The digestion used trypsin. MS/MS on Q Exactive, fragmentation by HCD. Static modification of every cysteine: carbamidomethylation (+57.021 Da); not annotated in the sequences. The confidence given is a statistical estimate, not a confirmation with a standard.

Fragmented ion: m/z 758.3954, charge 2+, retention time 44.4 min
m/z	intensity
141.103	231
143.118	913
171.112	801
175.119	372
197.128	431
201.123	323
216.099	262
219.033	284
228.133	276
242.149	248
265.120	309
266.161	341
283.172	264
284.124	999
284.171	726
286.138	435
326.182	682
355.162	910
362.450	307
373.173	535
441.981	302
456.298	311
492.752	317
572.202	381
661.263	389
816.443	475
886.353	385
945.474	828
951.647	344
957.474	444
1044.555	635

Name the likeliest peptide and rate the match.
AVDSVVEYLQQHK
Conf.: 99%

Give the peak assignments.
143.118: a(2), 171.112: b(2), 242.149: int. LQ, 266.161: y(2)-H2O, 284.171: y(2), 286.138: b(3), 355.162: b(4)-H2O, 373.173: b(4), 816.443: y(6), 945.474: y(7), 1044.555: y(8)